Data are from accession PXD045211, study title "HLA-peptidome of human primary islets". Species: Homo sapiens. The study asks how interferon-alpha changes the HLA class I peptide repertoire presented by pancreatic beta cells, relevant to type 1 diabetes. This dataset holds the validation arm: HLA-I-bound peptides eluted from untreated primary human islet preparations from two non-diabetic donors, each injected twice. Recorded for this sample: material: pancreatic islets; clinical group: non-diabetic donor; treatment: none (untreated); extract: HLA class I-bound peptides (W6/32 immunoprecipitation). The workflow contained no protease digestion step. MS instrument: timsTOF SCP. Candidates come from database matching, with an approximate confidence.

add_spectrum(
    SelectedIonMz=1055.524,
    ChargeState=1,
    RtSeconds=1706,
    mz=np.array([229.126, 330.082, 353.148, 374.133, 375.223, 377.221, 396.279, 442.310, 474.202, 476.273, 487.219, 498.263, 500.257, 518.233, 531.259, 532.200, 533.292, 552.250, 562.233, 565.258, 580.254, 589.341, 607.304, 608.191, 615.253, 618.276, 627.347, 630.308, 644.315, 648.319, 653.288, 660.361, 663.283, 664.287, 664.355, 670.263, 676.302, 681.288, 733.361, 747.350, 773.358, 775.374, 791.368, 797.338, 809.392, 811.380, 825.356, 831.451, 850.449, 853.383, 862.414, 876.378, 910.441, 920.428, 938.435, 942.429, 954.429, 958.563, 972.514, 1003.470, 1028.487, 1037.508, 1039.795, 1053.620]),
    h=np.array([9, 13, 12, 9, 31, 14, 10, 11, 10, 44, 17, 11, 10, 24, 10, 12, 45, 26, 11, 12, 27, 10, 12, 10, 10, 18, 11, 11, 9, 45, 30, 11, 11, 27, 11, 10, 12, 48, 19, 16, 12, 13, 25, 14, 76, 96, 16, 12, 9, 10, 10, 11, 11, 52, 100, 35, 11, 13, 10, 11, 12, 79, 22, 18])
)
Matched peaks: y3 +KEV 375.223, y4 +T 476.273, y5 +G 533.292, y6 +D 648.319, y7 +Y 811.380, y8 +M 942.429, b5 580.254, b6 +T 681.288, b7 +K 809.392, b8 +E 938.435, y6-H2O 630.308, b5-H2O 562.233, b6-H2O 663.283, b7-H2O 791.368, b8-H2O 920.428, a5 552.250, a6 653.288, a8 910.441, precursor-H2O 1037.508
Leading candidate: LMYDGTKEV
Chance of being right: 0.99
PTMs: none; Elemental formula: C46H74N10O16S; Calculated monoisotopic mass: 1054.5005 Da; From protein: Interferon regulatory factor 6 (IRF6, O14896); Residues: 95-103; Organism: Homo sapiens